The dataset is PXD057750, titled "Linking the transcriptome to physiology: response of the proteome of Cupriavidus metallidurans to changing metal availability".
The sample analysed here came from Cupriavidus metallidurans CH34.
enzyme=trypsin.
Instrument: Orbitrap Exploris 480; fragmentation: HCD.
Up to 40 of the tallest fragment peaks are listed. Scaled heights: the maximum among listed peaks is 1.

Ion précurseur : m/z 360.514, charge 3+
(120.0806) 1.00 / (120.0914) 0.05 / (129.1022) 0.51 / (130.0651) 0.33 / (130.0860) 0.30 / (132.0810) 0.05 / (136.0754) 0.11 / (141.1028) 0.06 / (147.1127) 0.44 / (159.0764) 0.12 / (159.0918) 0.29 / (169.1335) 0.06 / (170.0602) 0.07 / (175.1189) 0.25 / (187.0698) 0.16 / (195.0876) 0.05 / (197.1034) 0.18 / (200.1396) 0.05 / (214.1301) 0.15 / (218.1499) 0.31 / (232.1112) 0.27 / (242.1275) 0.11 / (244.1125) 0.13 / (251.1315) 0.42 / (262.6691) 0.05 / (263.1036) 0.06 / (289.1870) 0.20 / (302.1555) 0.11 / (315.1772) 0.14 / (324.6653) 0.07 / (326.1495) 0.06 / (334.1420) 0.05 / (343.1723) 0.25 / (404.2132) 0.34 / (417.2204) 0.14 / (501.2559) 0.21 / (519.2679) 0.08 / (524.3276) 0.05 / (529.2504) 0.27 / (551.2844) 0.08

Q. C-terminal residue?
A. It is lysine (K).

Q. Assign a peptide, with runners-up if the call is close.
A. GREWFDAAK (prob. 0.99)

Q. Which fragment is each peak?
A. imm(F) 120.0806; y1-H2O 129.1022; y1 147.1127; y4 404.2132; y2 218.1499; y1-NH3 130.0860; imm(W) 159.0918; b4 529.2504; b3 343.1723; a4 501.2559; y3 289.1870; b2-NH3 197.1034; internal-DA 187.0698; b2 214.1301; a3 315.1772; internal-DA-CO 159.0764; y5 551.2844; internal-FD 263.1036; b3-NH3 326.1495; internal-FDA 334.1420; y2-H2O 200.1396

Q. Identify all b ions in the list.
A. b2, b3 and b4.

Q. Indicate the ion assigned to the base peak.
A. m/z 120.0806: imm(F), the immonium ion of phenylalanine.